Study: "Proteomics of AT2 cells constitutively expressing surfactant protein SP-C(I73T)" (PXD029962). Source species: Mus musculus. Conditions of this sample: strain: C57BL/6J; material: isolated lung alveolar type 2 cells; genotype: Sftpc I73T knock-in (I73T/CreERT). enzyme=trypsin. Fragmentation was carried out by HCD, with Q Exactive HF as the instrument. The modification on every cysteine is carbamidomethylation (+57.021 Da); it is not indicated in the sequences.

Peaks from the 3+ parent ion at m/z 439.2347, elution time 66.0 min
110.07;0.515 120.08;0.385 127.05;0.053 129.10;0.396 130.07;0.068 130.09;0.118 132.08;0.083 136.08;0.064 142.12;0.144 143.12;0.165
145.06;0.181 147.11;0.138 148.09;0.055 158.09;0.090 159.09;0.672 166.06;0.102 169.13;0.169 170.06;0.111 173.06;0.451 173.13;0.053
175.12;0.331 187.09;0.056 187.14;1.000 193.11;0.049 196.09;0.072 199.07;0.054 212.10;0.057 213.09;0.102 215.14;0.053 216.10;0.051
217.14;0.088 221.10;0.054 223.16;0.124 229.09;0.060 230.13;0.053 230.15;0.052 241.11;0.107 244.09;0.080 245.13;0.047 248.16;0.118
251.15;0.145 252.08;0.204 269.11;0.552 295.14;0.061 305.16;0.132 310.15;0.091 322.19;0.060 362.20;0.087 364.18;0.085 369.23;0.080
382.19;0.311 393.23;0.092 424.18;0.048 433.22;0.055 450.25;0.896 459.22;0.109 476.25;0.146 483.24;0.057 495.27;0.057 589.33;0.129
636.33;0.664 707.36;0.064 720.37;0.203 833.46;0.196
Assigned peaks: 187.14 = a2, 110.07 = immonium H, 129.10 = y1-18, 382.19 = internal IMH, 720.37 = y6, 833.46 = y7, 476.25 = y4, 147.11 = y1, 589.33 = y5, 130.09 = y1-17, 248.16 = y2, 459.22 = y4-17, 362.20 = y3, 495.27 = internal IMHL, 483.24 = b4, 215.14 = b2, 230.15 = y2-18
ID: TIMHLMINNTK [very strong]
Mods: none | Molecular formula: C56H98N16O16S2 | Explained intensity: 33% | Bond coverage: 8 of 10 | Precursor neutral mass: 1314.682 Da | Stretches of unproven order: T1-I2, M3-H4
Probable second peptide in the scan: DGAWGAFR (2+), giving 173.06 = b2, 175.12 = y1, 244.09 = b3, 322.19 = y2, 393.23 = y3, 450.25 = y4, 636.33 = y5, 707.36 = y6